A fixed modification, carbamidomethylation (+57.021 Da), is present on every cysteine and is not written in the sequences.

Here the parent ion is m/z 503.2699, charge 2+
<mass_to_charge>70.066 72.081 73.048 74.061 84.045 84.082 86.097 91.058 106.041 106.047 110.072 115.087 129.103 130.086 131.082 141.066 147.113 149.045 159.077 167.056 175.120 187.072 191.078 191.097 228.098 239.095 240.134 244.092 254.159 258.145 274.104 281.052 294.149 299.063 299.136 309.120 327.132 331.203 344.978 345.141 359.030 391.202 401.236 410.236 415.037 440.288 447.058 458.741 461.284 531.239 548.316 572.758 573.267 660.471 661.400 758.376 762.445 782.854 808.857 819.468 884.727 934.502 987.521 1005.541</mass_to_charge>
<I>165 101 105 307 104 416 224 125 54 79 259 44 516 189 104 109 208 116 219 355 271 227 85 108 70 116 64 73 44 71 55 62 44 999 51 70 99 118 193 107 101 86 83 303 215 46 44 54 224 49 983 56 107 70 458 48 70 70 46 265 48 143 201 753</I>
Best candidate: ADGTLSGTKR (confidence 0.99)
Chemical formula: C40H72N14O16 | Cleavages seen: 7 of 9 | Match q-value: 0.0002 | Measured neutral mass: 1004.525 Da
Fragment matches: Imm-T 74.061 | Imm-K-NH3 84.082 | Imm-L/I 86.097 | a2 159.077 | y1 175.120 | b2 187.072 | internal LSG-H2O 240.134 | b3 244.092 | internal LSG 258.145 | internal DGT 274.104 | b4-H2O 327.132 | y6++ 331.203 | b4 345.141 | y8-H2O++ 401.236 | y8++ 410.236 | y9-H2O++ 458.741 | y4 461.284 | y5 548.316 | y6 661.400 | y7 762.445 | y8 819.468 | y9 934.502

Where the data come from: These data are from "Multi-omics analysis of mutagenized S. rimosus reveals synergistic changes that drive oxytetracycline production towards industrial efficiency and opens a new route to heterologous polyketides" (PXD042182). The material is from Streptomyces rimosus subsp. rimosus. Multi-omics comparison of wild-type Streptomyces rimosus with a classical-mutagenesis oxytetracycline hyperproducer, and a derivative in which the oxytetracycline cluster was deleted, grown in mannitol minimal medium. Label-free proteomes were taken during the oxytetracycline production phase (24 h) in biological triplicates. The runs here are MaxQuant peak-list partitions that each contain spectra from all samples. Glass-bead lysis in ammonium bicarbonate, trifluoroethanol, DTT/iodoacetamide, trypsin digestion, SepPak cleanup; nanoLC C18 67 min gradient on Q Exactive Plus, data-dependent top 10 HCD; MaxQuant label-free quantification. Recorded for this sample: material: cells. Protease for the digest: trypsin. Fragments with a clear isotope pattern were recalculated as singly charged ions.